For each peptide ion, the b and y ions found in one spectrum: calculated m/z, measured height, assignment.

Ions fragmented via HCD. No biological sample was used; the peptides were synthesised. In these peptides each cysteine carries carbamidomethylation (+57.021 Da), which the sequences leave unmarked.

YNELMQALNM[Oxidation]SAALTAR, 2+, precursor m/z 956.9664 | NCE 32
175.119 | 29.0 y_1
246.156 | 17.0 y_2
278.114 | 75.0 b_2
347.204 | 30.0 y_3
407.156 | 100.0 b_3
460.288 | 23.0 y_4
520.240 | 28.0 b_4
531.325 | 27.0 y_5
602.362 | 14.0 y_6
689.394 | 35.0 y_7
836.429 | 17.0 y_8
850.376 | 7.0 b_7
950.472 | 59.0 y_9
1063.556 | 57.0 y_10
1134.594 | 77.0 y_11
1262.652 | 57.0 y_12
1393.693 | 50.0 y_13

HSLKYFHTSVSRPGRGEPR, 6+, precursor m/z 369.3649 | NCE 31
175.119 | 18.0 y_1
225.098 | 88.0 b_2
233.642 | 2.0 b_4++
256.809 | 2.0 y_7+++
272.172 | 100.0 y_2
305.161 | 5.0 b_7+++
315.174 | 4.0 b_5++
336.183 | 3.0 y_6++
337.853 | 13.0 y_9+++
338.182 | 25.0 b_3
370.876 | 21.0 y_10+++
384.709 | 28.0 y_7++
388.708 | 4.0 b_6++
399.886 | 73.0 y_11+++
401.214 | 2.0 y_3
433.569 | 76.0 y_12+++
457.238 | 11.0 b_7++
458.236 | 7.0 y_4
466.277 | 5.0 b_4
479.255 | 30.0 y_13+++
506.276 | 4.0 y_9++
514.272 | 13.0 b_13+++
528.278 | 12.0 y_14+++
555.810 | 3.0 y_10++
582.633 | 2.0 y_15+++
599.326 | 8.0 y_11++
629.341 | 2.0 b_5
647.334 | 3.0 b_17+++
649.850 | 9.0 y_12++
768.411 | 1.0 y_7
776.409 | 3.0 b_6

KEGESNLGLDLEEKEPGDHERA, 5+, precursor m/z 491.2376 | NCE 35
246.156 | 9.8 y_2
256.632 | 21.3 y_4++
258.145 | 19.7 b_2
266.124 | 3.3 b_5++
314.146 | 11.5 y_5++
315.166 | 8.2 b_3
323.146 | 3.3 b_6++
342.657 | 4.9 y_6++
375.199 | 14.8 y_3
379.688 | 3.3 b_7++
389.851 | 3.3 y_10+++
391.183 | 95.1 y_7++
432.865 | 4.9 y_11+++
444.209 | 26.2 b_4
455.704 | 4.9 y_8++
470.560 | 31.1 y_12+++
508.902 | 55.8 y_13+++
512.258 | 47.6 y_4
519.752 | 23.0 y_9++
531.241 | 18.0 b_5
546.597 | 21.3 y_14+++
565.604 | 36.1 y_15+++
584.273 | 34.4 y_10++
603.299 | 4.9 y_16+++
627.284 | 18.0 y_5
645.284 | 78.7 b_6
648.794 | 44.3 y_11++
684.306 | 11.5 y_6
705.336 | 27.9 y_12++
762.850 | 54.1 y_13++
781.359 | 100.0 y_7
815.389 | 3.3 b_8
819.392 | 3.3 y_14++
847.903 | 6.6 y_15++
910.401 | 18.0 y_8
1038.496 | 4.9 y_9
1167.539 | 3.3 y_10

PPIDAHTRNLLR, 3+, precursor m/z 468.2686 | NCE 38
175.119 | 81.0 y_1
195.113 | 3.0 b_2
288.203 | 5.0 y_2
316.164 | 22.0 b_6++
386.743 | 3.0 y_6++
401.287 | 3.0 y_3
423.224 | 2.0 b_4
455.272 | 7.0 y_7++
490.791 | 100.0 y_8++
501.759 | 2.0 b_9++
515.330 | 8.0 y_4
548.305 | 58.0 y_9++
604.847 | 48.0 y_10++
653.373 | 93.0 y_11++
772.479 | 2.0 y_6

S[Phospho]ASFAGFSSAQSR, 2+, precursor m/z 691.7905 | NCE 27
175.119 | 5.0 y_1
239.043 | 8.0 b_2
262.151 | 6.0 y_2
326.075 | 10.0 b_3
390.210 | 5.0 y_3
461.247 | 6.0 y_4
473.143 | 4.0 b_4
529.257 | 6.0 y_10++
544.180 | 4.0 b_5
548.279 | 12.0 y_5
572.773 | 2.0 y_11++
635.311 | 47.0 y_6
782.379 | 23.0 y_7
839.401 | 100.0 y_8
910.438 | 66.0 y_9
1057.506 | 24.0 y_10
1144.538 | 6.0 y_11

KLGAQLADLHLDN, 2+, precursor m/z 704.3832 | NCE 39
133.061 | 43.3 y_1
242.186 | 26.7 b_2
248.088 | 26.7 y_2
299.208 | 13.3 b_3
361.172 | 10.0 y_3
370.245 | 6.7 b_4
498.231 | 86.7 y_4
498.303 | 13.3 b_5
524.301 | 23.3 b_10++
611.315 | 16.7 y_5
611.388 | 16.7 b_6
638.356 | 10.0 b_12++
682.425 | 16.7 b_7
726.342 | 10.0 y_6
797.452 | 80.0 b_8
910.536 | 100.0 b_9
1047.595 | 10.0 b_10
1166.580 | 13.3 y_11

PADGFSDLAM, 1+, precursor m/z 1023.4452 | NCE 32
169.097 | 9.0 b_2
284.124 | 39.0 b_3
341.146 | 23.0 b_4
488.214 | 18.0 b_5
575.246 | 15.0 b_6
690.273 | 100.0 b_7
803.357 | 14.0 b_8
874.394 | 7.0 b_9

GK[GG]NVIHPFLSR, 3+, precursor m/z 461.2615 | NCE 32
175.119 | 5.0 y_1
262.151 | 3.0 y_2
300.167 | 5.0 b_2
310.182 | 40.0 y_5++
375.235 | 14.0 y_3
378.711 | 22.0 y_6++
382.214 | 2.0 b_6++
414.210 | 2.0 b_3
435.253 | 9.0 y_7++
484.787 | 9.0 y_8++
513.278 | 4.0 b_4
522.303 | 20.0 y_4
541.809 | 39.0 y_9++
619.356 | 100.0 y_5
626.362 | 4.0 b_5
662.878 | 1.0 y_10++
756.415 | 26.0 y_6
763.421 | 2.0 b_6
869.499 | 12.0 y_7
968.568 | 1.0 y_8
1082.611 | 1.0 y_9

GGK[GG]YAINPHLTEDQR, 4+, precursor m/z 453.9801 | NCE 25
115.050 | 19.0 b_2
175.119 | 5.0 y_1
296.148 | 9.0 b_5++
303.178 | 66.0 y_2
357.188 | 40.0 b_3
408.211 | 7.0 y_10+++
418.204 | 9.0 y_3
449.723 | 88.0 y_7++
498.249 | 100.0 y_8++
520.251 | 12.0 b_4
547.247 | 13.0 y_4
555.270 | 56.0 y_9++
566.957 | 26.0 y_13+++
585.964 | 5.0 y_14+++
591.289 | 59.0 b_5
611.812 | 67.0 y_10++
647.331 | 45.0 y_11++
648.295 | 27.0 y_5
704.373 | 11.0 b_6
728.863 | 17.0 y_12++
761.379 | 27.0 y_6
898.438 | 8.0 y_7
995.490 | 16.0 y_8

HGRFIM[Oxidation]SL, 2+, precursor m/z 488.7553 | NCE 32
110.071 | 100.0 immonium H
132.102 | 51.0 y_1
195.088 | 7.0 b_2
219.134 | 38.0 y_2
249.632 | 7.0 b_4++
306.174 | 35.0 b_5++
351.189 | 9.0 b_3
366.169 | 7.0 y_3
379.692 | 65.0 b_6++
391.715 | 12.0 y_6++
423.208 | 27.0 b_7++
498.257 | 12.0 b_4
611.341 | 31.0 b_5
758.377 | 15.0 b_6
782.423 | 6.0 y_6
839.444 | 45.0 y_7
845.409 | 7.0 b_7

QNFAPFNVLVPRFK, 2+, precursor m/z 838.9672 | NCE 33
147.113 | 2.0 y_1
243.109 | 29.0 b_2
294.181 | 1.0 y_2
390.177 | 27.0 b_3
450.282 | 3.0 y_3
461.214 | 8.0 b_4
547.335 | 53.0 y_4
608.864 | 8.0 y_10++
644.382 | 3.0 y_11++
646.404 | 17.0 y_5
759.488 | 22.0 y_6
765.914 | 2.0 b_13++
858.556 | 8.0 y_7
972.599 | 12.0 y_8
1119.667 | 8.0 y_9
1216.720 | 100.0 y_10
1287.757 | 18.0 y_11
1434.826 | 11.0 y_12
1548.869 | 2.0 y_13

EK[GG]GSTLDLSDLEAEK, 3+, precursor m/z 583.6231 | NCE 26
147.113 | 7.0 y_1
276.155 | 4.0 y_2
347.193 | 10.0 y_3
372.188 | 5.0 b_2
396.193 | 7.0 y_7++
423.204 | 10.0 b_7++
452.735 | 10.0 y_8++
476.235 | 13.0 y_4
479.746 | 5.0 b_8++
580.775 | 3.0 b_10++
589.319 | 17.0 y_5
617.289 | 17.0 b_5
704.346 | 49.0 y_6
730.373 | 10.0 b_6
791.378 | 100.0 y_7
845.400 | 59.0 b_7
904.462 | 17.0 y_8
958.484 | 6.0 b_8
1019.489 | 31.0 y_9

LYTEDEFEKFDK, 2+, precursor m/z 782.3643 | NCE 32
147.113 | 19.0 y_1
262.140 | 26.0 y_2
277.155 | 61.0 b_2
378.202 | 15.0 b_3
409.208 | 33.0 y_3
471.732 | 2.0 y_7++
529.245 | 7.0 y_8++
537.303 | 41.0 y_4
593.767 | 7.0 y_9++
644.291 | 45.0 y_10++
666.346 | 23.0 y_5
725.822 | 29.0 y_11++
813.414 | 32.0 y_6
898.383 | 2.0 b_7
942.457 | 29.0 y_7
1027.426 | 7.0 b_8
1057.484 | 57.0 y_8
1186.526 | 38.0 y_9
1287.574 | 100.0 y_10
1302.589 | 2.0 b_10
1417.616 | 3.0 b_11
1450.637 | 11.0 y_11